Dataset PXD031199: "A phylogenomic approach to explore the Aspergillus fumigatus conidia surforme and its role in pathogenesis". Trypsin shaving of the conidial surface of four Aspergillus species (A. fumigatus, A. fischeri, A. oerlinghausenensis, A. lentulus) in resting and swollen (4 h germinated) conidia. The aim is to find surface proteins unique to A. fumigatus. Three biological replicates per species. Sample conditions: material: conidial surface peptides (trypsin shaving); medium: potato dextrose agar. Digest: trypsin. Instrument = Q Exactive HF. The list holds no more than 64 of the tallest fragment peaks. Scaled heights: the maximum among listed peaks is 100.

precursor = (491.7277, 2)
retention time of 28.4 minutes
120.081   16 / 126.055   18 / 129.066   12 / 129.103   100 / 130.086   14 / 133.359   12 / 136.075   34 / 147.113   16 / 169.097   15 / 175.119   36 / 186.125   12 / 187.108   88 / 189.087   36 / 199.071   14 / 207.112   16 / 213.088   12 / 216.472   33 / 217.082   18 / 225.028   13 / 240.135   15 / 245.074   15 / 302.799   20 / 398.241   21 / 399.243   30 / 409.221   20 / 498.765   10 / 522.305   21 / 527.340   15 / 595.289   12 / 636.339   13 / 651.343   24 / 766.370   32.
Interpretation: SEDELYAR, 99%
Modified residues: none
Formula: C41H63N11O17
Matched intensity: 31%
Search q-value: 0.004
Observed mass: 981.441 Da
Peak assignments:
175.12,y1
409.22,y3
522.31,y4
651.34,y5
766.37,y6
217.08,b2
199.07,b2-H2O
189.09,a2
136.08,imm Y